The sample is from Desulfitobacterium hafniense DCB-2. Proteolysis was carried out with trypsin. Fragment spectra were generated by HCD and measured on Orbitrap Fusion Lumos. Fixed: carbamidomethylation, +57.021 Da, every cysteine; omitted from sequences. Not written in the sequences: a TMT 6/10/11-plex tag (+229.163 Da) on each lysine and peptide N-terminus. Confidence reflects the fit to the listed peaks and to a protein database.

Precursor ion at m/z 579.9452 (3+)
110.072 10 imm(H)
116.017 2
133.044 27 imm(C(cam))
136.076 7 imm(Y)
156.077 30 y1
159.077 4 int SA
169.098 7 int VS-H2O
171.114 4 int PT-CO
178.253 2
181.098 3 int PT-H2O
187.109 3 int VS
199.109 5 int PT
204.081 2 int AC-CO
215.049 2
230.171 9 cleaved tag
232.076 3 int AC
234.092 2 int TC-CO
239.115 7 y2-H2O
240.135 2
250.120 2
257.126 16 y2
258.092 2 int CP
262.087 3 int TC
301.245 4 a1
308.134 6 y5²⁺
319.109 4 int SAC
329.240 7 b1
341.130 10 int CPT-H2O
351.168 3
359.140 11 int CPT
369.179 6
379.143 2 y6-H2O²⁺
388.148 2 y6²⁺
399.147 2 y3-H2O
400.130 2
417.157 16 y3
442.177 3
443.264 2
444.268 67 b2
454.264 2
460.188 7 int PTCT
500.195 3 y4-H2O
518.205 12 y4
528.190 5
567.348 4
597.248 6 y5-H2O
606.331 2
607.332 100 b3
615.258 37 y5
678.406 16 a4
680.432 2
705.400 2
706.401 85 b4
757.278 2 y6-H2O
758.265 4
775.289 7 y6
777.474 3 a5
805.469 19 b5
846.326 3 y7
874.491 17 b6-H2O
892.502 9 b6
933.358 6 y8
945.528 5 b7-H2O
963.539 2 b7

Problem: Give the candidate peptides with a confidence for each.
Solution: VDYVVSACPTCTH
Confidence in the match: 0.99